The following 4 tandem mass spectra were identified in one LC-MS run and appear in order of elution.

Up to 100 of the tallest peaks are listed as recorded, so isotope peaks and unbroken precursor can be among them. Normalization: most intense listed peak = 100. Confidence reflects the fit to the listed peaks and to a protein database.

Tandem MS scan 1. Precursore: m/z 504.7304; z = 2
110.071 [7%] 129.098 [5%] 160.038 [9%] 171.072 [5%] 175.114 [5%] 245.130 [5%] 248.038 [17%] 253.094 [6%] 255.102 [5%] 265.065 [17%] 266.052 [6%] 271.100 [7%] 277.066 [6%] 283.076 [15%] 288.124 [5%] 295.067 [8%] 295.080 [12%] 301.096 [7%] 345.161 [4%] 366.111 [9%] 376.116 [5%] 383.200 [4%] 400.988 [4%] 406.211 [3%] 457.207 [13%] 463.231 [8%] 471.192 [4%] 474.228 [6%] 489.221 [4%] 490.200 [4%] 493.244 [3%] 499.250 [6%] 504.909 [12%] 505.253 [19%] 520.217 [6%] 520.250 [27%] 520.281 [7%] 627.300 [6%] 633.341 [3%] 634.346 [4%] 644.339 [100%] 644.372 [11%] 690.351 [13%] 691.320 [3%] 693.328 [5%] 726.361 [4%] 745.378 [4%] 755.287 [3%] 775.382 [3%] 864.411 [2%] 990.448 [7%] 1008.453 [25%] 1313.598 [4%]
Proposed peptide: GSC[+71.0371]GIGGGSSR
Assignment confidence: probable
Alternative assignments: none found
Peak assignments: [(245.130, "y2-NH3+"), (301.096, "b3-H2O+"), (406.211, "y4+"), (463.231, "y5+"), (489.221, "b5+"), (520.250, "y6+"), (633.341, "y7+"), (690.351, "y8+"), (864.411, "y9+")]

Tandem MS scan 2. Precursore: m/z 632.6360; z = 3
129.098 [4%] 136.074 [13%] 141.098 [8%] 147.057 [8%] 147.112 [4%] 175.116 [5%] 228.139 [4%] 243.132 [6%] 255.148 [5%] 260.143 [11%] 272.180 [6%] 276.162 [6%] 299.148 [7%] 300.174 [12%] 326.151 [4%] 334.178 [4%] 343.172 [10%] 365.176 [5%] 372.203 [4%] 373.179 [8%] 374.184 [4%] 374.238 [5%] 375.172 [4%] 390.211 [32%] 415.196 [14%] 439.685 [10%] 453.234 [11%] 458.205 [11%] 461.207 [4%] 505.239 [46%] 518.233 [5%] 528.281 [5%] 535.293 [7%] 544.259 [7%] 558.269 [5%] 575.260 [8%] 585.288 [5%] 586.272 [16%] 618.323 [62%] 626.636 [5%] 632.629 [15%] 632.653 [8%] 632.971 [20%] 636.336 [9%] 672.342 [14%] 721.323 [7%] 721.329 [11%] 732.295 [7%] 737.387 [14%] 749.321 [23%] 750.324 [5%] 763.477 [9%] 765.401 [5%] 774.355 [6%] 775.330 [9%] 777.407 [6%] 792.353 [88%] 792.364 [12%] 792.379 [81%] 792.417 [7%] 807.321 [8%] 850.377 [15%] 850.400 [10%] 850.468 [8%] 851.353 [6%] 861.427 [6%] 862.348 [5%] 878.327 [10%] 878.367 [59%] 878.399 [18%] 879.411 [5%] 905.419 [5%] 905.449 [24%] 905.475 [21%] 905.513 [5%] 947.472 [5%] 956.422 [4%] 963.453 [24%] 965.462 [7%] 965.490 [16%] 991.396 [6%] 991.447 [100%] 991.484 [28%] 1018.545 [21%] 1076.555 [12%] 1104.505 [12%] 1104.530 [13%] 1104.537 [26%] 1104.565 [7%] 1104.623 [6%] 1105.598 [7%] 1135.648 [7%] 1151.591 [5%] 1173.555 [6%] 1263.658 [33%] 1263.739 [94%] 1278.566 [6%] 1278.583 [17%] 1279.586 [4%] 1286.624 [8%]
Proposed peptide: ADRDQYELLC[+71.0371]LDNTR
Assignment confidence: probable
Alternative assignments: none found
Peak assignments: [(136.074, "immonium Y"), (175.116, "y1+"), (276.162, "y2+"), (326.151, "b3-NH3+"), (343.172, "b3+"), (372.203, "y3-H2O+"), (373.179, "y3-NH3+"), (374.184, "y3-NH3+ isotope"), (375.172, "b6++"), (390.211, "y3+"), (439.685, "b7++"), (453.234, "y7++"), (458.205, "b4+"), (505.239, "y4+"), (544.259, "b9-NH3++"), (618.323, "y5+"), (626.636, "precursor-H2O+++"), (721.329, "a6+"), (732.295, "b6-NH3+"), (749.321, "b6+"), (750.324, "b6+ isotope"), (774.355, "y6-H2O+"), (775.330, "y6-NH3+"), (792.364, "y6+"), (878.367, "b7+"), (905.449, "y7+"), (963.453, "a8+"), (991.447, "b8+"), (1018.545, "y8+"), (1104.530, "b9+"), (1278.583, "b10+"), (1279.586, "b10+ isotope")]

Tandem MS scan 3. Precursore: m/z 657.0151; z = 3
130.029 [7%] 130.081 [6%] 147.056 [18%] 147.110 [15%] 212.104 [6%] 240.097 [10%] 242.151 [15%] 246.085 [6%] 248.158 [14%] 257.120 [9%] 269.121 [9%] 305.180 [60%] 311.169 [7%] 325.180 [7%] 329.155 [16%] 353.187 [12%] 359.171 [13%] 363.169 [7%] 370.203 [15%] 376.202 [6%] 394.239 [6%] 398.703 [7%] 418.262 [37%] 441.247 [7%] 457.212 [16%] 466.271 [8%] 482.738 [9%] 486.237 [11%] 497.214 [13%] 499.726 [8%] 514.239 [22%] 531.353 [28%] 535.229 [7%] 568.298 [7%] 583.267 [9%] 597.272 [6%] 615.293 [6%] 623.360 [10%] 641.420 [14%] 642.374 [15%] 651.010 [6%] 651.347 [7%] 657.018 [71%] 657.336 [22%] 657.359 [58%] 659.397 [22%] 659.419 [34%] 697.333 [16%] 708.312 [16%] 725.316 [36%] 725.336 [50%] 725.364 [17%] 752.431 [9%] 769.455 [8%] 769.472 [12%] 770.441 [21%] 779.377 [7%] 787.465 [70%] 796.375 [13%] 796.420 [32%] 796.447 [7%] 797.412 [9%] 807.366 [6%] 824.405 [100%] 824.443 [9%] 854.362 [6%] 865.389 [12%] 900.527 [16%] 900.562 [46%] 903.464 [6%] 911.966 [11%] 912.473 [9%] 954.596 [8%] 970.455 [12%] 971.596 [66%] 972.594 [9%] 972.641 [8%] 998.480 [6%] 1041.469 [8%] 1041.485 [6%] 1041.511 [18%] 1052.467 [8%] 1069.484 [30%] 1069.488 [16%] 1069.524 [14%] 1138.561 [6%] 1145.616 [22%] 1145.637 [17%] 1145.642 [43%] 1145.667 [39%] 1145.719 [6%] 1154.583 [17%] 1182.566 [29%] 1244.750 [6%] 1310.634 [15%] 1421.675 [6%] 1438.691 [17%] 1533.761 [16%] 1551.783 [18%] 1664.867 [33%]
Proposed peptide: GRDQGPNVC[+71.0371]ALQQILGTK
Assignment confidence: probable
Alternative assignments: none found
Peak assignments: [(147.110, "y1+"), (212.104, "int. PN"), (242.151, "int. LQ"), (248.158, "y2+"), (305.180, "y3+"), (311.169, "int. PNV"), (329.155, "b3+"), (363.169, "b7++"), (394.239, "y7++"), (418.262, "y4+"), (441.247, "int. ALQQ"), (457.212, "b4+"), (497.214, "b5-NH3+"), (499.726, "b9++"), (514.239, "b5+"), (531.353, "y5+"), (583.267, "b11-NH3++"), (642.374, "y6-NH3+"), (651.010, "precursor-H2O+++"), (651.347, "precursor-H2O+++ isotope"), (657.018, "precursor+++"), (657.359, "precursor+++ isotope"), (659.419, "y6+"), (708.312, "b7-NH3+"), (725.336, "b7+"), (769.455, "y7-H2O+"), (770.441, "y7-NH3+"), (787.465, "y7+"), (807.366, "b8-NH3+"), (824.405, "b8+"), (900.562, "y8+"), (903.464, "b17-NH3++"), (911.966, "b17++"), (912.473, "b17++ isotope"), (971.596, "y9+"), (972.594, "y9+ isotope"), (1041.485, "a10+"), (1052.467, "b10-NH3+"), (1069.484, "b10+"), (1145.637, "y10+"), (1154.583, "a11+"), (1182.566, "b11+"), (1310.634, "b12+"), (1421.675, "b13-NH3+"), (1438.691, "b13+"), (1533.761, "b14-H2O+"), (1551.783, "b14+"), (1664.867, "b15+")]

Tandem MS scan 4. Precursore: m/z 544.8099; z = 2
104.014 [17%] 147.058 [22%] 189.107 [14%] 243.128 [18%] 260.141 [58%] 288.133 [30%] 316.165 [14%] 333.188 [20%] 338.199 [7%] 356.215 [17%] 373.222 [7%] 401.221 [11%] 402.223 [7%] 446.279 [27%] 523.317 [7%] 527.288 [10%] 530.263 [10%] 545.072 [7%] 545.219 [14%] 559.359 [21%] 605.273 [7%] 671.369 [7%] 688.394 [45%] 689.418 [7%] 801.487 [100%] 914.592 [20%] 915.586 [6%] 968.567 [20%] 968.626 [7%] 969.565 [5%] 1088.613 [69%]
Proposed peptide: C[+71.0371]LIEILASR
Assignment confidence: probable
Alternative assignments: none found
Peak assignments: [(147.058, "a1+"), (260.141, "a2+"), (288.133, "b2+"), (316.165, "y3-NH3+"), (333.188, "y3+"), (356.215, "int. LIE"), (373.222, "a3+"), (401.221, "b3+"), (446.279, "y4+"), (530.263, "b4+"), (559.359, "y5+"), (671.369, "y6-NH3+"), (688.394, "y6+"), (801.487, "y7+"), (1088.613, "precursor+")]

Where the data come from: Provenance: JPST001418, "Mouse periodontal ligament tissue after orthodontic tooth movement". The sample comes from Mus musculus. The study profiles the extracellular matrix proteome of mouse molar periodontal ligament and how it changes under mechanical loading. Orthodontic tooth movement was induced with a coil spring for 14 days, the contralateral molar served as control, and the mesial (compression) and distal (tension) sides of the ligament were laser-microdissected and analysed separately. PFA-fixed, EDTA-decalcified cryosections, laser microdissection; SDS extraction, in-gel trypsin digestion; nanoLC C18 40-min gradient on TripleTOF 5600+, data-dependent acquisition, triplicate injections; Mascot search, spectral counting. Sample details: strain: C57BL/6J; material: periodontal ligament, mesial side (compression); treatment: none (contralateral control molar); time: 14 days. The protease used was trypsin. The instrument in this experiment was TripleTOF 5600.